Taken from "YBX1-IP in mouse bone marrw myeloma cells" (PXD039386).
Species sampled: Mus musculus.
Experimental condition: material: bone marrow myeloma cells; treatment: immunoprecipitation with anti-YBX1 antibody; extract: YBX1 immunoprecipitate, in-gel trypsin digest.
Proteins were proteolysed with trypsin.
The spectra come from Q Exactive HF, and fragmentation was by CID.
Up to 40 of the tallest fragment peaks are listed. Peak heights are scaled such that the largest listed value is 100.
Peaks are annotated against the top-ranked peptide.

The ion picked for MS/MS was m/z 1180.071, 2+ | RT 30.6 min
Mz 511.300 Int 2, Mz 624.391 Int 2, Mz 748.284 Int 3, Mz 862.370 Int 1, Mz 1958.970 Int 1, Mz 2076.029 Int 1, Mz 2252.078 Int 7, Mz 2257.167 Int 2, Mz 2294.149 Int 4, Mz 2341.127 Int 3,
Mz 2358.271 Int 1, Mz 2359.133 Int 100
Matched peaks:
mz,ion
511.300,y_4
624.391,y_5
1958.970,y_17
748.284,b_6
2359.133,precursor
Candidate: (cam)-VEDM(ox)AELTC(cam)LNEASVLHNLK
Posterior probability: 0.30
Observed mass: 2358.127 Da